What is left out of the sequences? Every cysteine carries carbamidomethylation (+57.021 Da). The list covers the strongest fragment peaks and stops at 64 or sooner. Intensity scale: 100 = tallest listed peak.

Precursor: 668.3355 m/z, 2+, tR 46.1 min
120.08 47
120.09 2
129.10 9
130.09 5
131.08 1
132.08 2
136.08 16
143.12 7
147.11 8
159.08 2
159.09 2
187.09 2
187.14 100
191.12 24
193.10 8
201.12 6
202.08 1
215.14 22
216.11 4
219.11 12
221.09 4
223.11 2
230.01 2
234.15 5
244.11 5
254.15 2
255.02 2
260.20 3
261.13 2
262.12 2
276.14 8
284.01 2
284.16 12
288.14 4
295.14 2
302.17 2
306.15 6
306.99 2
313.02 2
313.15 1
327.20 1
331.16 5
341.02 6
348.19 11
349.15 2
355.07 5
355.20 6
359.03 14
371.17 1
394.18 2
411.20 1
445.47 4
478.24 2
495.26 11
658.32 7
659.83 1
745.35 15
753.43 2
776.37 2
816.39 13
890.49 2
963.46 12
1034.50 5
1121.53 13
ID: TLSAFASYFNSK
Confidence in the match: very strong
Other contenders: -
Modified residues: none
Calculated mass: 1334.6507 Da
Precursor error: +4.3 ppm
Matched intensity: 78%
Protein match: Disabled homolog 2 (DAB2, P98082)
Protein positions: 678-689
Species: Homo sapiens
Neutral mass: 1334.656 Da
Ions assigned:
120.08 47 imm F
120.09 2 ?
129.10 9 y1-H2O
130.09 5 y1-NH3
131.08 1 internal SA-CO
132.08 2 ?
136.08 16 imm Y
143.12 7 ?
147.11 8 y1
159.08 2 internal SA
159.09 2 ?
187.09 2 ?
187.14 100 a2
191.12 24 internal AF-CO
193.10 8 ?
201.12 6 internal LS
202.08 1 internal NS
215.14 22 b2
216.11 4 ?
219.11 12 internal AF
221.09 4 ?
223.11 2 ?
230.01 2 ?
234.15 5 y2
244.11 5 ?
254.15 2 ?
255.02 2 ?
260.20 3 ?
261.13 2 ?
262.12 2 internal FN
276.14 8 ?
284.01 2 ?
284.16 12 b3-H2O
288.14 4 internal SAF-H2O
295.14 2 ?
302.17 2 b3
306.15 6 internal SAF
306.99 2 ?
313.02 2 ?
313.15 1 ?
327.20 1 ?
331.16 5 y3-NH3
341.02 6 ?
348.19 11 y3
349.15 2 internal FNS
355.07 5 ?
355.20 6 b4-H2O
359.03 14 ?
371.17 1 ?
394.18 2 ?
411.20 1 ?
445.47 4 ?
478.24 2 y4-NH3
495.26 11 y4
658.32 7 y5
659.83 1 ?
745.35 15 y6
753.43 2 ?
776.37 2 ?
816.39 13 y7
890.49 2 ?
963.46 12 y8
1034.50 5 y9
1121.53 13 y10

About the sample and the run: Sampled organism(s): Homo sapiens. Precursors were fragmented using HCD.